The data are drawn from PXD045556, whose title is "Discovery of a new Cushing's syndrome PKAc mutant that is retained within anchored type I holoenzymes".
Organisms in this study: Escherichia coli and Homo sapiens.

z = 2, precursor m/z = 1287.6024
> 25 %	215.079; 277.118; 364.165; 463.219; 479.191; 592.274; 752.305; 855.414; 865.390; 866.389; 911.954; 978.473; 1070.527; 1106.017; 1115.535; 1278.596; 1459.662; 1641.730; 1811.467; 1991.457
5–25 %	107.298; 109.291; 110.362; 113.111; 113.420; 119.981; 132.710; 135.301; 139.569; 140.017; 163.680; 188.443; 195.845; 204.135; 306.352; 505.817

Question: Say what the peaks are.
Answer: y3 = 364.165, y6 = 752.305, y9 = 1115.535, b18++ = 1106.017, b12 = 1459.662, y5 = 592.274, b15++ = 911.954, b4 = 463.219, b9 = 1070.527, b14++ = 855.414, p-H2O++ = 1278.596, y8 = 978.473, y7 M+1 = 866.389, y4 = 479.191, y13 = 1641.730, y7 = 865.390, int FE = 277.118, y2 = 204.135

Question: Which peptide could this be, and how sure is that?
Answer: SVFELTQQHHHDHLIC(cam)LDC(cam)GK (almost certain)

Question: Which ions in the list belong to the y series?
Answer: y2, y3, y4, y5, y6, y7, y8, y9 and y13.

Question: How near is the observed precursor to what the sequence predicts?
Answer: theoretical_mz=1287.6025; error=0.0 ppm.